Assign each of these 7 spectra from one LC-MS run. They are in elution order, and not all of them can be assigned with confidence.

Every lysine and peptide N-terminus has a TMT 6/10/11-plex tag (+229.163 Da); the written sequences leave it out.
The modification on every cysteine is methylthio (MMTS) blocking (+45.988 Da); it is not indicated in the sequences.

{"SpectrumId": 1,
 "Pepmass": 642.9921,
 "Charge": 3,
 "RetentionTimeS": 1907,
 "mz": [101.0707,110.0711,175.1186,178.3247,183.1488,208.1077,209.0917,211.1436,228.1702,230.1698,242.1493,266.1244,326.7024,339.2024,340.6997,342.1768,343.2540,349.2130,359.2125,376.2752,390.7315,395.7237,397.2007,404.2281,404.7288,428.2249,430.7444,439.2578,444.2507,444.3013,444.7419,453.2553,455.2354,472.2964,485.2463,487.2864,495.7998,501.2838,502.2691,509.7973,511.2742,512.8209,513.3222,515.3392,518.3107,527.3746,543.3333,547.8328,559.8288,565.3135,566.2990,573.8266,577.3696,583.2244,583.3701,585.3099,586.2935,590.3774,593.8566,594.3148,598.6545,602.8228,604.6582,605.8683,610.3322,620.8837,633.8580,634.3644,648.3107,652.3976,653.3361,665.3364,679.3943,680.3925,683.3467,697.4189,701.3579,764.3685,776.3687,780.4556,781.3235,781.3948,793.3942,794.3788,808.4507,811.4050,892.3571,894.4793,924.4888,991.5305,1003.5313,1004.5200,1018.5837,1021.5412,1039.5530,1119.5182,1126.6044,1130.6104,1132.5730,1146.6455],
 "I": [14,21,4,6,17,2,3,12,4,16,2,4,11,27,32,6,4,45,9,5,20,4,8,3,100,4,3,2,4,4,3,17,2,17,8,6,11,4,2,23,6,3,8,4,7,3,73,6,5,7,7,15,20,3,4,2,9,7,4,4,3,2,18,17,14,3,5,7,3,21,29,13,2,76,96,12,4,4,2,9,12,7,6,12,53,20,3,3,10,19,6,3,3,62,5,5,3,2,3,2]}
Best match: EIAHQPLQPTGPSS[Phospho]R
ID confidence: 50%
Lower-ranked matches: EIAHQPLQPTGPS[Phospho]SR (50%)
Positional isomers that this scan does not fully resolve.
Peak identities for the leading candidate:
101.0707 Q immonium
110.0711 H immonium
175.1186 y1
183.1488 int. PL-CO
211.1436 int. PL
230.1698 cleaved tag
242.1493 int. LQ
266.1244 int. HQ
339.2024 int. QPL
340.6997 b4 2+
342.1768 y7-H3PO4 2+
359.2125 b1
395.7237 b5-H2O 2+
404.7288 b5 2+
428.2249 y4-H3PO4
444.2507 b6-H2O 2+
444.3013 a2
444.7419 b6-NH3 2+
453.2553 b6 2+
472.2964 b2
485.2463 y5-H3PO4
501.2838 b7-NH3 2+
509.7973 b7 2+
511.2742 y10-H3PO4 2+
515.3392 a3
543.3333 b3
565.3135 b8-NH3 2+
573.8266 b8 2+
583.2244 y5
586.2935 y6-H3PO4
610.3322 precursor-H3PO4 3+
652.3976 a4
680.3925 b4
683.3467 y7-H3PO4
776.3687 y14-NH3 2+
780.4556 a5
781.3235 y7
808.4507 b5
811.4050 y8-H3PO4
892.3571 y8-NH3
924.4888 y9-H3PO4
1018.5837 b7
1021.5412 y10-H3PO4
1119.5182 y10
1146.6455 b8

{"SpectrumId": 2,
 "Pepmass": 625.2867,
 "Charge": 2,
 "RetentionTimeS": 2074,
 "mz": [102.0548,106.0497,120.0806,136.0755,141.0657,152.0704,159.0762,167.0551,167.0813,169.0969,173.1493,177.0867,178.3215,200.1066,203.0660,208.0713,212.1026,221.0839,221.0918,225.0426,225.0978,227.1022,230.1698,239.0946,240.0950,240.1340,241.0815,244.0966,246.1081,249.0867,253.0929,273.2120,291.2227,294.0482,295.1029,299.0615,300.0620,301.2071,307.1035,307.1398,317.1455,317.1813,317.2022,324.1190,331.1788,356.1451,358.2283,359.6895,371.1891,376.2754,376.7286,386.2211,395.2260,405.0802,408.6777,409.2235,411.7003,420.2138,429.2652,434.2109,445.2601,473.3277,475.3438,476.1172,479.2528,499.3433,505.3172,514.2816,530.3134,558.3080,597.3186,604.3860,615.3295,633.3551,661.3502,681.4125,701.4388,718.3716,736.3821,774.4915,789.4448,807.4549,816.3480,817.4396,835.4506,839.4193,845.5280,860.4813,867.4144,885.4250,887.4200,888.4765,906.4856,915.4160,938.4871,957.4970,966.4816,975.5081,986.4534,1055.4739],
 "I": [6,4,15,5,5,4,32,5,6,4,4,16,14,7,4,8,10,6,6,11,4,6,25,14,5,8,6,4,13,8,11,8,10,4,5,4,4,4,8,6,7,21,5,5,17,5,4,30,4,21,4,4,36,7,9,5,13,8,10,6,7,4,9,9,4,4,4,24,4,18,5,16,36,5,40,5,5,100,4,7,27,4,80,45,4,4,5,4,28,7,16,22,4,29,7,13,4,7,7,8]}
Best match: SQS[Phospho]FGVASAS
ID confidence: 99%
Lower-ranked matches: none
Molecular formula: C47[13C]4H82N12[15N]O21P | Theoretical neutral mass: 1248.5590 Da | Precursor error: -0.2 ppm | Intensity explained: 42%
Peak identities:
106.0497 y1
120.0806 F immonium
159.0762 y2-H2O
177.0867 y2
230.1698 cleaved tag
246.1081 y3-H2O
317.1455 y4-H2O
317.2022 b1
445.2601 b2
514.2816 b3-H3PO4
661.3502 b4-H3PO4
718.3716 b5-H3PO4
816.3480 b5
817.4396 b6-H3PO4
887.4200 a6
888.4765 b7-H3PO4
915.4160 b6
975.5081 b8-H3PO4
986.4534 b7
1055.4739 b8-H2O

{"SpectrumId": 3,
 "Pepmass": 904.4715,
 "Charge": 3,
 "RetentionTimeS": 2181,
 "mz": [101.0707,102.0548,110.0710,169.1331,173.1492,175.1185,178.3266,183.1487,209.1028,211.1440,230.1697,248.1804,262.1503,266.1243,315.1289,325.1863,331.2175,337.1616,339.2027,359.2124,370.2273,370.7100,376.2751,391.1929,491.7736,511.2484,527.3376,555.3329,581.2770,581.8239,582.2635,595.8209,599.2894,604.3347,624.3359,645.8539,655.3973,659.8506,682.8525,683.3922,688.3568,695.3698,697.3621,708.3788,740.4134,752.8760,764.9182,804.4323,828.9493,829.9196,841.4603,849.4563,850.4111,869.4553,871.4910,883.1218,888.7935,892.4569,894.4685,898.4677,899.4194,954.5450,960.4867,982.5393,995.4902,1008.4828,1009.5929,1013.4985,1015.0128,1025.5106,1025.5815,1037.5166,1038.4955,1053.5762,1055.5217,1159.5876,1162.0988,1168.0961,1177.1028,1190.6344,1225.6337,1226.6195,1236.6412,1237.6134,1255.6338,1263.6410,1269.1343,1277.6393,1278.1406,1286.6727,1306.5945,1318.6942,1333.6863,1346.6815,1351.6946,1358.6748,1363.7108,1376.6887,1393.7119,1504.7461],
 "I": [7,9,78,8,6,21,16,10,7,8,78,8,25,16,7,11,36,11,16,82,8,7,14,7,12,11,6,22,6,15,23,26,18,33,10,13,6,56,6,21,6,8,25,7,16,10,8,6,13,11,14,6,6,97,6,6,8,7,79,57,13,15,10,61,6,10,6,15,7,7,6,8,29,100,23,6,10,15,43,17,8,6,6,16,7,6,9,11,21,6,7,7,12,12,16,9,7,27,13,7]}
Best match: EPVQGEIAHQPLQPTGPSS[Dehydrated]RESR
ID confidence: 70%
Lower-ranked matches: EPVQGEIAHQPLQPTGPS[Dehydrated]SRESR (10%); EPVQGEIAHQPLQPT[Dehydrated]GPSSRESR (5%)
Positional isomers that this scan does not fully resolve.
Peak identities for the leading candidate:
101.0707 Q immonium
102.0548 E immonium
110.0710 H immonium
175.1185 y1
183.1487 int. PL-CO
209.1028 int. AH
211.1440 int. PL
230.1697 cleaved tag
262.1503 y2
266.1243 int. HQ
315.1289 int. QGE
325.1863 int. PVQ
331.2175 a1
337.1616 int. AHQ
339.2027 int. QPL
359.2124 b1
391.1929 y3
511.2484 int. PVQGE
527.3376 a3
555.3329 b3
595.8209 b9 2+
599.2894 y5-NH3
624.3359 int. PVQGEI
655.3973 a4
659.8506 b10 2+
683.3922 b4
688.3568 y13-H2O 2+
697.3621 y13 2+
708.3788 b11 2+
740.4134 b5
752.8760 y14-NH3 2+
764.9182 b12 2+
828.9493 b13 2+
829.9196 y15 2+
841.4603 a6
869.4553 b6
898.4677 precursor-H2O 3+
954.5450 a7
982.5393 b7
1015.0128 y19 2+
1025.5815 a8
1037.5166 y10-H2O
1038.4955 y10-NH3
1053.5762 b8
1055.5217 y10
1168.0961 y22-H2O 2+
1177.1028 y22 2+
1190.6344 b9
1225.6337 b21 2+
1318.6942 b10
1376.6887 y13-NH3
1393.7119 y13
1504.7461 y14-NH3

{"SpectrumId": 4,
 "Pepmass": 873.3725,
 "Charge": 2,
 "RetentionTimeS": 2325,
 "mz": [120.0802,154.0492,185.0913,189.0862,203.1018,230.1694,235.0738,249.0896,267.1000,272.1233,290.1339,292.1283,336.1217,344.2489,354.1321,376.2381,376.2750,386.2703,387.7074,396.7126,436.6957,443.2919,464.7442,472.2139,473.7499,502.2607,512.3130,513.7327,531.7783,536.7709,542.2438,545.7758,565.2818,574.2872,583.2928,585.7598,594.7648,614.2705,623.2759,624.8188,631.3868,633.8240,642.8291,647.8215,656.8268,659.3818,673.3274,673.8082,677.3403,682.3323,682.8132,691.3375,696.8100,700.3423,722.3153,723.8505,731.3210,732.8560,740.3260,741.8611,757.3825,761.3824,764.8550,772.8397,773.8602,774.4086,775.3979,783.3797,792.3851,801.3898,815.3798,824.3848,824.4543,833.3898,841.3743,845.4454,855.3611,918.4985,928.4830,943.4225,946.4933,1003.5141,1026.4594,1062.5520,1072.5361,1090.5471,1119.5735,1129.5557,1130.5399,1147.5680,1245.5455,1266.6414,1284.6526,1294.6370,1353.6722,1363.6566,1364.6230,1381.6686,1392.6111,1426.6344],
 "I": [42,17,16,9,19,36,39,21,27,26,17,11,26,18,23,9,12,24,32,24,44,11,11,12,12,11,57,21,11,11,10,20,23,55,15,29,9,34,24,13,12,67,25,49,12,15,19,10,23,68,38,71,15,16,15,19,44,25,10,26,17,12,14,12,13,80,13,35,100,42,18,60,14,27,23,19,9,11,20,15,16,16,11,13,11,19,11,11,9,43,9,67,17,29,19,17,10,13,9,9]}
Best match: RGS[Phospho]FDATGSGFSM[Oxidation]T
ID confidence: 99%
Lower-ranked matches: none
Molecular formula: C67[13C]4H110N18[15N]O28PS | Theoretical neutral mass: 1744.7331 Da | Precursor error: -1.5 ppm | Intensity explained: 50%
Peak identities:
120.0802 F immonium
203.1018 y2-CH4SO
230.1694 cleaved tag
235.0738 int. SM[Oxidation]
249.0896 y2-H2O
267.1000 y2
290.1339 y3-CH4SO
292.1283 int. SGF
336.1217 y3-H2O
354.1321 y3
386.2703 b1
443.2919 b2
473.7499 b7-H3PO4 2+
502.2607 b8-H3PO4 2+
512.3130 b3-H3PO4
513.7327 b7-H2O 2+
542.2438 b8-H2O 2+
545.7758 b9-H3PO4 2+
574.2872 b10-H3PO4 2+
585.7598 b9-H2O 2+
594.7648 b9 2+
614.2705 b10-H2O 2+
623.2759 b10 2+
647.8215 b11-H3PO4 2+
659.3818 b4-H3PO4
691.3375 b12-H3PO4 2+
696.8100 b11 2+
731.3210 b12-H2O 2+
740.3260 b12 2+
764.8550 b13-H3PO4 2+
774.4086 b5-H3PO4
824.3848 precursor-H3PO4 2+
841.3743 precursor-CH4SO 2+
845.4454 b6-H3PO4
855.3611 b5-NH3
943.4225 b6
946.4933 b7-H3PO4
1003.5141 b8-H3PO4
1026.4594 b7-H2O
1090.5471 b9-H3PO4
1147.5680 b10-H3PO4
1245.5455 b10
1294.6370 b11-H3PO4
1364.6230 a11
1381.6686 b12-H3PO4
1392.6111 b11

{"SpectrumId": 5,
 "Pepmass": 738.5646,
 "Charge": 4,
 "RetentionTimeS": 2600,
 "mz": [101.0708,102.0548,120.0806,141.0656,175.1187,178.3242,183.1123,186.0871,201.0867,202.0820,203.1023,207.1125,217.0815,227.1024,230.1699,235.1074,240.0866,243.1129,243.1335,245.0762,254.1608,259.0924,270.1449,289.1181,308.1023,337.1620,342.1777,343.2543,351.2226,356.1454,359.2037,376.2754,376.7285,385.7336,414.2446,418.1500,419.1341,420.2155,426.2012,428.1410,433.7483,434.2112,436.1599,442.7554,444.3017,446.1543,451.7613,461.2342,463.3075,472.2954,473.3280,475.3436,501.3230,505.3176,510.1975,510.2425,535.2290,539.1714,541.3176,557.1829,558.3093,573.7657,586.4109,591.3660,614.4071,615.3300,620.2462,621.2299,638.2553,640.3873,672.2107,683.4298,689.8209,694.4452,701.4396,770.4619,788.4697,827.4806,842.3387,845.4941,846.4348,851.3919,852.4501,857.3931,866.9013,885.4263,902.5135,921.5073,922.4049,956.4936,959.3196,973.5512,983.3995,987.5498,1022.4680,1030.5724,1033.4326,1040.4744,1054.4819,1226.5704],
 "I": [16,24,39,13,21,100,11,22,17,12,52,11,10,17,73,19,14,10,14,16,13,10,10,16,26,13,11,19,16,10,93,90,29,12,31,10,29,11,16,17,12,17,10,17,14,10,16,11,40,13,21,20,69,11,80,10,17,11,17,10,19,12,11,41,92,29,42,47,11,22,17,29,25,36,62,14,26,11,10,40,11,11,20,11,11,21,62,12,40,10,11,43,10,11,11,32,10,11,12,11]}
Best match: ITGLSSGGAGAS[Phospho]DDEDSAEGQVQCRPS picked at isotope +2
ID confidence: 45%
Lower-ranked matches: ITGLSSGGAGASDDEDS[Phospho]AEGQVQCRPS picked at isotope +2 (40%)
Positional isomers that this scan does not fully resolve.
Peak identities for the leading candidate:
101.0708 Q immonium
102.0548 E immonium
186.0871 int. GGA
202.0820 int. SGG
203.1023 y2
230.1699 cleaved tag
342.1777 y3-NH3
343.2543 b1
359.2037 y3
444.3017 b2
473.3280 a3
501.3230 b3
586.4109 a4
614.4071 b4
683.4298 b5-H2O
701.4396 b5
770.4619 b6-H2O
788.4697 b6
827.4806 b7-H2O
845.4941 b7
902.5135 b8
973.5512 b9
1030.5724 b10

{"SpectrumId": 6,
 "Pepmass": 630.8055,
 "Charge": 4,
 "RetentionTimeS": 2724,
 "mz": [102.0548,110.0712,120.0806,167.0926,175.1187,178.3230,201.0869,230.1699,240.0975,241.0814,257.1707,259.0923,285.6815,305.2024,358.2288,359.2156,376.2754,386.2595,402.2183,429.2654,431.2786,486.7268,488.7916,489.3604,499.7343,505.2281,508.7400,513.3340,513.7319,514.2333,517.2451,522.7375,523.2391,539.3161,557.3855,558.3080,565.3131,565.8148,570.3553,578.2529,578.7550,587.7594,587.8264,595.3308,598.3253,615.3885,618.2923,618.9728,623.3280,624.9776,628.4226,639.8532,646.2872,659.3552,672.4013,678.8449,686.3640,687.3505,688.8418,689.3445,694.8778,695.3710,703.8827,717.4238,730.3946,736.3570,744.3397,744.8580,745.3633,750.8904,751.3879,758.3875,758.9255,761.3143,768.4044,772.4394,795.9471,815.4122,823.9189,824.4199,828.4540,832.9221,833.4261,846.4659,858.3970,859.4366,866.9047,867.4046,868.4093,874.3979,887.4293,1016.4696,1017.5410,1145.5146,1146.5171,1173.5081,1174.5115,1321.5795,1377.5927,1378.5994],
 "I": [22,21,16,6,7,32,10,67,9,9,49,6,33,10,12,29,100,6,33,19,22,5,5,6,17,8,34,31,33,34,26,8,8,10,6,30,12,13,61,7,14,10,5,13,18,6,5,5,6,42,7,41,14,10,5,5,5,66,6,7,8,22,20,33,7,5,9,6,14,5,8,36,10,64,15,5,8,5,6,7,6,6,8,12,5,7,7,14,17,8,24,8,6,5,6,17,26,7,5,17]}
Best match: QAEEAEEQS[Phospho]N[Deamidated]TNLSKFR
ID confidence: 30%
Lower-ranked matches: QAEEAEEQS[Phospho]NTN[Deamidated]LSKFR (30%)
Peak identities for the leading candidate:
102.0548 E immonium
120.0806 F immonium
175.1187 y1
230.1699 cleaved tag
358.2288 b1
429.2654 b2
431.2786 y5-H2O 2+
488.7916 y6-NH3 2+
539.3161 y7-NH3 2+
558.3080 b3
639.8532 y9-H3PO4 2+
659.3552 a4
687.3505 b4
688.8418 y9 2+
689.3445 y9 2+ M+1
703.8827 y10-H3PO4 2+
730.3946 a5
758.3875 b5
768.4044 y11-H3PO4 2+
832.9221 y12-H3PO4 2+
833.4261 y12-H3PO4 2+ M+1
859.4366 a6
887.4293 b6
1016.4696 b7

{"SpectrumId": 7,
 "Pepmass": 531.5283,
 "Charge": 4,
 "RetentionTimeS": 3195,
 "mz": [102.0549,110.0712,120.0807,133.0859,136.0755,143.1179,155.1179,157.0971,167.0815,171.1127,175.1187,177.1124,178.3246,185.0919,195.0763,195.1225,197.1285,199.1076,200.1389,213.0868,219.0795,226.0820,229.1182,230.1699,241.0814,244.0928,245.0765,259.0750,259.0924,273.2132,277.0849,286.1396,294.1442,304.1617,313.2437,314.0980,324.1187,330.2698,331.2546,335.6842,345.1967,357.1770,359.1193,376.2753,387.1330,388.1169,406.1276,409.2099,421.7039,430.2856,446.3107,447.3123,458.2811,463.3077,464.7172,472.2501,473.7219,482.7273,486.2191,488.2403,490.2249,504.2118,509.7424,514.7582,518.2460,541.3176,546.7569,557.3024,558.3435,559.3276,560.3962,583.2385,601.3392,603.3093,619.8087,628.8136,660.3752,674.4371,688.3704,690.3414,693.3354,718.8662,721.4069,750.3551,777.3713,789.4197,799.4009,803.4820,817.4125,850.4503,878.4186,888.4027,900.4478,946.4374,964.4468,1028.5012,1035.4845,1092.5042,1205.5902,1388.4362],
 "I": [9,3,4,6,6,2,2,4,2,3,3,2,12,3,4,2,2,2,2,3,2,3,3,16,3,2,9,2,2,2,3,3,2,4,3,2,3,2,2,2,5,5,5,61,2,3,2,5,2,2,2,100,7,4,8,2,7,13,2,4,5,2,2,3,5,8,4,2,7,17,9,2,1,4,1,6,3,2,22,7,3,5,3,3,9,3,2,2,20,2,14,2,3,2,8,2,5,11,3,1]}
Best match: N[Deamidated]LTEEM[Oxidation]AGLDENIAK
ID confidence: 99%
Lower-ranked matches: none
Molecular formula: C84[13C]8H153N19[15N]2O33S | Theoretical neutral mass: 2122.0869 Da | Precursor error: -1.3 ppm | Intensity explained: 62%
Peak identities:
102.0549 E immonium
143.1179 int. GL-CO
171.1127 int. GL
219.0795 int. M[Oxidation]A
226.0820 int. EN-H2O
229.1182 int. LD
230.1699 cleaved tag
241.0814 int. EE-H2O
244.0928 int. EN
245.0765 int. DE
259.0750 int. EM[Oxidation]-H2O
259.0924 int. EE
277.0849 int. EM[Oxidation]
286.1396 int. GLD
345.1967 b1
357.1770 int. ENI
359.1193 int. DEN
376.2753 y1
388.1169 int. EEM[Oxidation]-H2O
406.1276 int. EEM[Oxidation]
430.2856 a2
447.3123 y2
458.2811 b2
541.3176 b3-H2O
559.3276 b3
560.3962 y3
660.3752 a4
674.4371 y4
688.3704 b4
789.4197 a5
799.4009 b5-H2O
803.4820 y5
817.4125 b5
900.4478 b6-CH4SO
946.4374 b6-H2O
964.4468 b6
1028.5012 b8-CH4SO
1035.4845 b7
1092.5042 b8
1205.5902 b9

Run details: The material is from Mus musculus. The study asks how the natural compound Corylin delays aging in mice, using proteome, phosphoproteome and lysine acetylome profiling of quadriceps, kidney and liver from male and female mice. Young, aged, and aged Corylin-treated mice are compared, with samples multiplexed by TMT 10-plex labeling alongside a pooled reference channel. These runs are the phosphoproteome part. Conditions of this sample: strain: C57BL/6J; material: quadriceps muscle; extract: TiO2 phosphopeptide enrichment (acetyl-lysine flow-through); sex: female; mixed groups: young, aged, aged + Corylin, pooled reference. The protease used was trypsin. Spectrometer: Orbitrap Fusion Lumos.